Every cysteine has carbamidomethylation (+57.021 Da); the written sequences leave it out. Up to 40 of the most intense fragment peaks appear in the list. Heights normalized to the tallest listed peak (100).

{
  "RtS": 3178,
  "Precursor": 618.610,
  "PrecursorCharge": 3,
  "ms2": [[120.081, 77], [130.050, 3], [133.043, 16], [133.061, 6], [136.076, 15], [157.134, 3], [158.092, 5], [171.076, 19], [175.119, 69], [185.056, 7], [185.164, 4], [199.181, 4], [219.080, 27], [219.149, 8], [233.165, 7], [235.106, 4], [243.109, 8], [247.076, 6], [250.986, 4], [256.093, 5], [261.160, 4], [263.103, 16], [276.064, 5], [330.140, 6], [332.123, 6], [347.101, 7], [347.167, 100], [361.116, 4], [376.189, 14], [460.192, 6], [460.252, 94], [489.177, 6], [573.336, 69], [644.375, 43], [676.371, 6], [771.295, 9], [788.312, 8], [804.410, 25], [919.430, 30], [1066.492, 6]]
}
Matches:
1. DMNQGELFDCALLGDR (99%)
Formula: C76H120N22O28S2
Theoretical neutral mass: 1852.8084 Da
Bond coverage: 11 of 15
Taxon: Homo sapiens
Observed mass: 1852.808 Da
Stretches of unproven order: D1-M2, G5-L7, G14-D15
What each peak is: 347.167 [y3]; 460.252 [y4]; 120.081 [imm(F)]; 573.336 [y5]; 175.119 [y1]; 644.375 [y6]; 919.430 [y8]; 219.080 [a2]; 804.410 [y7]; 263.103 [internal-FD]; 133.043 [imm(C(cam))]; 376.189 [internal-LFD]; 771.295 [b7-NH3]; 243.109 [internal-NQ]; 233.165 [internal-LF-CO]; 347.101 [internal-DCA]; 1066.492 [y9]; 330.140 [y3-NH3]; 489.177 [b4]; 247.076 [b2]; 158.092 [y1-NH3]; 276.064 [internal-DC]; 361.116 [b3]; 261.160 [internal-LF]; 235.106 [internal-FD-CO]

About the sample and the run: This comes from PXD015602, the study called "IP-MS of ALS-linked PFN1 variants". Sample source (organism): Homo sapiens. The sample: extract: immunoprecipitation of PFN1; genotype: wild-type PFN1. The digesting enzyme was trypsin. These are HCD spectra acquired on Q Exactive.